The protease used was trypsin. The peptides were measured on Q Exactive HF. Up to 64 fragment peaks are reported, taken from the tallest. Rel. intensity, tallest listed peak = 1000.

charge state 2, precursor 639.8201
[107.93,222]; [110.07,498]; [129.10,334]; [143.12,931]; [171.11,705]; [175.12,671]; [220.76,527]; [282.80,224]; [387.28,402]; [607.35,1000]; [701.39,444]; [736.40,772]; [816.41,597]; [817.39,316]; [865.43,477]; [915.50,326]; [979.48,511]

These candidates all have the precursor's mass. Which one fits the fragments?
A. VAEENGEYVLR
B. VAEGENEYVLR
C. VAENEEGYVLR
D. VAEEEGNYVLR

Pick C, VAENEEGYVLR. Count of matched b and y ions: 5 for A, 4 for B, 7 for C and 4 for D.

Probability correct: 99%
Labelled peaks: a2 (143.12), b2 (171.11), y1 (175.12), y3 (387.28), y5 (607.35), y6 (736.40), y7 (865.43), y8 (979.48)